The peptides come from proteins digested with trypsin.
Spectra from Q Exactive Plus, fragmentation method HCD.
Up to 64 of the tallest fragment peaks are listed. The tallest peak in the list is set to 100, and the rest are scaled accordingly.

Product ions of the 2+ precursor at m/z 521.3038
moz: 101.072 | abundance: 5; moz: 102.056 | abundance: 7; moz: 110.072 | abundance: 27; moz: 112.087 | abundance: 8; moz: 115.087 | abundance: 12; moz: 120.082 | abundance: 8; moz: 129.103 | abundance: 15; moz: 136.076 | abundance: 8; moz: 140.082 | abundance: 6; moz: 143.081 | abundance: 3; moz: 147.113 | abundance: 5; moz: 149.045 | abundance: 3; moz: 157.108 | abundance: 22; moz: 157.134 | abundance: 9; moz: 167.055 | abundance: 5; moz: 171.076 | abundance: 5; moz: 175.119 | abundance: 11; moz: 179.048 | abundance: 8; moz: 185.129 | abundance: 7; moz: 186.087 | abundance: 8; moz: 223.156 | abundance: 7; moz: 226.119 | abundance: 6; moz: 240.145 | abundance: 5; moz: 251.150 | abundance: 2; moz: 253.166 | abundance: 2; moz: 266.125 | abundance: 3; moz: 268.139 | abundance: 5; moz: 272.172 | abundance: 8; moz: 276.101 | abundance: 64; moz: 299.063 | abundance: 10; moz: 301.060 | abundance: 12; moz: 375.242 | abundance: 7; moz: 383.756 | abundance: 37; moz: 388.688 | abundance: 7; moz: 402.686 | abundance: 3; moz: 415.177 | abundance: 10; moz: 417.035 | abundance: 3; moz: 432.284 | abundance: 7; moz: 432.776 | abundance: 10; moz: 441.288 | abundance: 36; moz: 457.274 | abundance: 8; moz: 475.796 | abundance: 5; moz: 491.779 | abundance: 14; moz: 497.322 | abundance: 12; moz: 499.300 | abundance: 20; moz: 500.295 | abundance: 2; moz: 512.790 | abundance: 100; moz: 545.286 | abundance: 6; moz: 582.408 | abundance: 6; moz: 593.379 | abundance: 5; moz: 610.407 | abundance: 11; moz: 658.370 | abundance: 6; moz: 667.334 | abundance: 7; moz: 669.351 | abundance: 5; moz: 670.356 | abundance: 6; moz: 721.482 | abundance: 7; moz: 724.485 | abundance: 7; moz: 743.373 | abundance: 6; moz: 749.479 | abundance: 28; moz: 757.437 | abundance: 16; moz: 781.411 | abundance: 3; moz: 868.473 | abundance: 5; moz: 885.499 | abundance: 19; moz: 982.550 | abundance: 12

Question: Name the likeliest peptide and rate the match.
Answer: {"RQVLIRPC[+57.0215]": "very strong"}

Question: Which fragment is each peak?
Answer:
- y1+, 179.048
- y2+, 276.101
- y4+, 545.286
- y5+, 658.370
- y6+, 757.437
- y7+, 885.499
- b4+, 497.322
- b5+, 610.407
- b6++, 383.756
- b7++, 432.284
- y3-NH3+, 415.177
- y7-NH3+, 868.473
- b2-NH3+, 268.139
- b5-NH3+, 593.379
- b6-NH3+, 749.479
- b6-NH3++, 375.242
- a5+, 582.408
- prec-NH3++, 512.790
- imm. Q, 101.072
- imm. R-NH3, 112.087

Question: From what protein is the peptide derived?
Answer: Small ribosomal subunit protein uS8 (RPS15A, P62244), residues 23 to 30.